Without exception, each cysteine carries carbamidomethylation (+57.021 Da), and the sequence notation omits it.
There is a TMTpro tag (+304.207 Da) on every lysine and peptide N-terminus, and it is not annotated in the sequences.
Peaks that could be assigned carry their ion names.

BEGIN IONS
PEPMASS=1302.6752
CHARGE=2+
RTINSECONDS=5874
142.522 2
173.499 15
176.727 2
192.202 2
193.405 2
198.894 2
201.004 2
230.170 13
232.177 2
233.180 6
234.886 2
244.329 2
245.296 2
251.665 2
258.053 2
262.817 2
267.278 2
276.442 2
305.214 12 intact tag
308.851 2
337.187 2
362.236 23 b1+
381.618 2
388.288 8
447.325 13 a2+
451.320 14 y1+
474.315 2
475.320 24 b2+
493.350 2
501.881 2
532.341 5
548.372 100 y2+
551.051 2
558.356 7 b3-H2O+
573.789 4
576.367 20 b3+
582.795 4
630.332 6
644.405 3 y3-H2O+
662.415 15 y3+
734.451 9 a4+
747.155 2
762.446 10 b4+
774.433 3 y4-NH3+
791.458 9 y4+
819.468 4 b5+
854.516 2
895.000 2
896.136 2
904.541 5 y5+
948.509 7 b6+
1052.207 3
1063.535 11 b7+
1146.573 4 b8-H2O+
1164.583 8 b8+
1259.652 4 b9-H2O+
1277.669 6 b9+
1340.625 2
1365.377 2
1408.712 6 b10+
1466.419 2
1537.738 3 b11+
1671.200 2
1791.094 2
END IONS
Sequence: GITWGEDTLMEYLENPK, 99%
PTMs: only the fixed ones
Elemental formula: C105[13C]14H184N22[15N]4O36S
Theoretical neutral mass: 2603.3438 Da
Cleavages seen: 16 of 16
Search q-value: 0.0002
Order taken from the database: none

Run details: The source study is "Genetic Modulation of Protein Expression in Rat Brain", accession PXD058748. Sample: Rattus norvegicus. Sample conditions: material: whole brain. Proteolysis was carried out with trypsin. Fragmentation: HCD; instrument: Orbitrap Fusion.